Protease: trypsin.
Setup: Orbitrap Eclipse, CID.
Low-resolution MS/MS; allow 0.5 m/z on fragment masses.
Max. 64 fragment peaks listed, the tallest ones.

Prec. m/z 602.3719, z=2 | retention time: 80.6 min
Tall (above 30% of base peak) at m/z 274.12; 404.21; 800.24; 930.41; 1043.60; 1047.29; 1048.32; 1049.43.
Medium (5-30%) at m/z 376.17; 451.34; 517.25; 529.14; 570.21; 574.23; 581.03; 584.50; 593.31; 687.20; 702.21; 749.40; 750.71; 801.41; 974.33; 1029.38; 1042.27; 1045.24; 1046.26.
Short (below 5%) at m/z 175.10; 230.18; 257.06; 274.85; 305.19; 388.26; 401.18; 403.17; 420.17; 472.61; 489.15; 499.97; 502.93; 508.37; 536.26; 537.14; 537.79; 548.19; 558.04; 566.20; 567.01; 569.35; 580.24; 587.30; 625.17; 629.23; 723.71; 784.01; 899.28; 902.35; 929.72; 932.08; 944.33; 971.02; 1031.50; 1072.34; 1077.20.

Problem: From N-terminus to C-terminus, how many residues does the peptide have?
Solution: 8 residues long.

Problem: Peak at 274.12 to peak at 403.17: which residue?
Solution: A gap of 129.05 fits glutamate (E), residue mass 129.04.

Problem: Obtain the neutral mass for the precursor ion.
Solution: Computed: 1202.729 Da. Method: (m/z − 1.00728) × 2.

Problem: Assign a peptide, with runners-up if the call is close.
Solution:
  [+304.2071]-VIGQVEVR (0.99)

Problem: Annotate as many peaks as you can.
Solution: 175.10 y1, 274.12 y2, 403.17 y3, 687.20 y6, 800.24 y7, 404.21 b1, 517.25 b2, 574.23 b3, 702.21 b4, 930.41 b6, 1029.38 b7, 257.06 y2-17, 376.17 a1, 489.15 a2, 593.31 p-18^2+

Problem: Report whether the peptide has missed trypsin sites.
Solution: Zero missed sites.